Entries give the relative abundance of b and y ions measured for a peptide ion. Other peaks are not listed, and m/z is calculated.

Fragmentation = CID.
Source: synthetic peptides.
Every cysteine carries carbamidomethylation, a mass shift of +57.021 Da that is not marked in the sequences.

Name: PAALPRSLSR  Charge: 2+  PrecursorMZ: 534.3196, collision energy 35
169.097 34 b_2
175.119 34 y_1
240.134 100 b_3
262.151 4 y_2
303.690 2 b_6^2
347.206 2 b_7^2
353.218 27 b_4
358.214 17 y_6^2
375.235 5 y_3
403.748 1 b_8^2
414.756 10 y_7^2
447.264 4 b_9^2
450.271 26 b_5
450.275 26 y_8^2
462.267 25 y_4
485.793 14 y_9^2
606.372 9 b_6
618.368 1 y_5
693.404 4 b_7
715.421 28 y_6
806.488 10 b_8
828.505 3 y_7
893.520 52 b_9
899.542 5 y_8
970.579 2 y_9

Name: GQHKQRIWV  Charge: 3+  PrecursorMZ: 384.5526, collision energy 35
118.086 8 y_1
162.077 1 b_3^2
186.087 10 b_2
226.124 2 b_4^2
287.179 8 y_4^2
290.154 2 b_5^2
304.166 7 y_2
323.146 10 b_3
368.204 13 b_6^2
415.256 23 y_6^2
417.250 2 y_3
424.746 37 b_7^2
451.241 4 b_4
483.785 95 y_7^2
517.786 100 b_8^2
547.815 1 y_8^2
573.351 4 y_4
579.300 1 b_5
701.409 5 y_5
829.504 1 y_6
848.485 1 b_7

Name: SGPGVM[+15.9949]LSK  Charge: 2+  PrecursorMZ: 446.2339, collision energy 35
145.061 1 b_2
147.113 1 y_1
234.145 2 y_2
242.114 1 b_3
299.135 1 b_4
347.229 1 y_3
374.207 100 y_7^2
398.203 3 b_5
402.718 6 y_8^2
494.264 6 y_4
545.239 1 b_6
593.333 3 y_5
650.354 4 y_6
658.323 2 b_7
745.355 1 b_8
747.407 4 y_7
804.428 1 y_8

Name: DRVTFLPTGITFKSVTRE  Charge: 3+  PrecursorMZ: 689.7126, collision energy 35
203.108 1 y_3^2
272.135 4 b_2
296.158 1 y_5^2
304.162 2 y_2
310.164 1 b_5^2
360.206 6 y_6^2
366.706 2 b_6^2
371.204 2 b_3
405.209 7 y_3
415.232 2 b_7^2
433.740 7 y_7^2
472.251 4 b_4
484.264 17 y_8^2
494.267 5 b_9^2
504.278 16 y_4
540.806 4 y_9^2
569.317 12 y_10^2
591.310 100 y_5
601.332 18 b_11^2
619.320 17 b_5
668.367 43 y_12^2
674.867 16 b_12^2
719.405 50 y_6
724.909 4 y_13^2
732.404 73 b_6
738.914 3 b_13^2
782.430 9 b_14^2
798.443 5 y_14^2
829.457 3 b_7
831.964 3 b_15^2
848.967 12 y_15^2
866.473 40 y_7
882.488 2 b_16^2
898.501 11 y_16^2
930.504 11 b_8
960.539 7 b_17^2
967.521 43 y_8
976.552 1 y_17^2
987.526 28 b_9
1080.605 3 y_9
1100.610 20 b_10
1137.626 7 y_10
1201.658 9 b_11
1238.674 3 y_11
1335.727 5 y_12
1348.726 8 b_12
1448.811 1 y_13
1476.821 1 b_13
1563.853 1 b_14
1595.879 1 y_14

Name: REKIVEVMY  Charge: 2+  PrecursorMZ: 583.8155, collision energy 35
182.081 8 y_1
264.169 1 b_4^2
286.151 4 b_2
313.122 31 y_2
378.224 12 b_6^2
412.190 4 y_3
414.246 13 b_3
427.758 40 b_7^2
441.244 7 y_7^2
493.279 100 b_8^2
505.765 1 y_8^2
527.330 14 b_4
541.233 2 y_4
626.398 23 b_5
640.301 2 y_5
753.385 1 y_6
755.441 32 b_6
854.509 70 b_7
881.480 5 y_7
985.550 9 b_8
1010.523 1 y_8

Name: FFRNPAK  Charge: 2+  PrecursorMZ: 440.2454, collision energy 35
147.113 13 y_1
215.126 1 y_4^2
218.150 2 y_2
283.148 1 b_4^2
293.177 2 y_5^2
295.144 3 b_2
315.203 8 y_3
331.674 21 b_5^2
366.711 20 y_6^2
367.193 20 b_6^2
429.246 3 y_4
451.245 4 b_3
565.288 25 b_4
585.347 14 y_5
662.341 2 b_5
732.415 5 y_6
733.378 100 b_6

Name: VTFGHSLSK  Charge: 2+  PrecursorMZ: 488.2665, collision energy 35
147.113 4 y_1
201.123 20 b_2
234.145 6 y_2
271.640 1 b_5^2
286.164 6 y_5^2
314.674 2 y_6^2
347.229 3 y_3
348.192 1 b_3
388.208 100 y_7^2
405.213 3 b_4
415.214 1 b_8^2
434.261 14 y_4
438.732 78 y_8^2
542.272 6 b_5
571.320 12 y_5
628.341 35 y_6
629.304 13 b_6
742.388 7 b_7
775.410 88 y_7
829.420 10 b_8
876.457 10 y_8

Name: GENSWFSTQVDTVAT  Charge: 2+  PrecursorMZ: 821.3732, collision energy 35
290.171 1 y_3
301.114 3 b_3
388.146 11 b_4
391.219 5 y_4
506.246 23 y_5
574.226 56 b_5
605.314 22 y_6
721.294 93 b_6
733.373 58 y_7
808.326 30 b_7
834.420 20 y_8
909.374 38 b_8
921.452 100 y_9
1037.432 31 b_9
1068.521 88 y_10
1136.501 50 b_10
1251.528 16 b_11
1254.600 12 y_11
1341.632 19 y_12
1352.575 19 b_12
1451.644 48 b_13
1522.681 3 b_14
1584.718 1 y_14

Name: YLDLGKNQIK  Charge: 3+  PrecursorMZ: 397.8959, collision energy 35
147.113 4 y_1
194.631 1 y_3^2
251.653 1 y_4^2
260.197 2 y_2
277.155 18 b_2
315.700 2 y_5^2
344.211 12 y_6^2
392.182 1 b_3
402.716 1 b_7^2
466.745 1 b_8^2
502.298 6 y_4
505.266 1 b_4
514.809 100 y_9^2
523.287 1 b_9^2
562.287 1 b_5
630.393 1 y_5
687.415 4 y_6
690.382 1 b_6
800.499 1 y_7
804.425 1 b_7
915.526 1 y_8
932.484 1 b_8

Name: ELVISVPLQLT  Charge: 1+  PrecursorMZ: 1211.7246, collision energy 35
361.208 1 y_3
455.286 1 b_4
474.292 1 y_4
542.318 1 b_5
571.345 78 y_5
641.387 8 b_6
670.413 7 y_6
738.440 1 b_7
757.445 7 y_7
851.524 1 b_8
870.529 4 y_8
969.598 1 y_9
979.582 25 b_9
1092.666 100 b_10

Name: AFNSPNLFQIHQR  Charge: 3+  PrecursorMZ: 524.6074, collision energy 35
175.119 1 y_1
219.113 36 b_2
220.622 5 y_3^2
277.164 1 y_4^2
303.178 2 y_2
333.156 9 b_3
341.193 1 y_5^2
414.727 3 y_6^2
420.188 13 b_4
440.236 4 y_3
471.269 1 y_7^2
528.291 1 y_8^2
553.320 2 y_4
576.817 51 y_9^2
620.333 49 y_10^2
631.283 1 b_6
635.322 1 b_11^2
677.355 100 y_11^2
681.379 3 y_5
699.352 1 b_12^2
744.367 1 b_7
750.889 9 y_12^2
828.448 2 y_6
891.436 1 b_8
941.532 1 y_7
1019.495 1 b_9
1055.574 1 y_8
1132.579 1 b_10
1152.627 1 y_9

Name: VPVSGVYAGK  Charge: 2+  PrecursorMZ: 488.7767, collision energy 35
147.113 1 y_1
197.128 8 b_2
204.134 1 y_2
269.155 1 y_5^2
275.171 1 y_3
296.197 3 b_3
341.182 1 y_7^2
383.229 2 b_4
390.716 3 y_8^2
438.235 3 y_4
439.243 100 y_9^2
537.303 1 y_5
539.319 1 b_6
594.325 8 y_6
681.357 21 y_7
702.382 1 b_7
773.419 1 b_8
780.425 19 y_8
830.441 1 b_9
877.478 6 y_9

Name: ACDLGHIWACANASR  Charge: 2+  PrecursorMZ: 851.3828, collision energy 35
262.151 1 y_2
333.188 1 y_3
347.102 3 b_3
375.172 1 y_7^2
384.179 1 b_7^2
447.231 3 y_4
460.186 1 b_4
468.211 1 y_8^2
477.219 1 b_8^2
517.208 1 b_5
518.268 5 y_5
593.283 8 y_10^2
621.793 4 y_11^2
628.271 1 b_11^2
654.266 26 b_6
678.299 33 y_6
678.336 33 y_12^2
685.292 1 b_12^2
720.811 1 b_13^2
735.849 8 y_13^2
749.336 35 y_7
764.327 1 b_14^2
767.350 42 b_7
815.864 2 y_14^2
935.415 100 y_8
953.430 14 b_8
1024.467 10 b_9
1048.499 45 y_9
1184.498 3 b_10
1185.558 14 y_10
1242.580 18 y_11
1255.535 3 b_11
1355.664 2 y_12
1369.578 2 b_12
1440.615 2 b_13
1470.691 2 y_13
1527.647 1 b_14
1630.721 1 y_14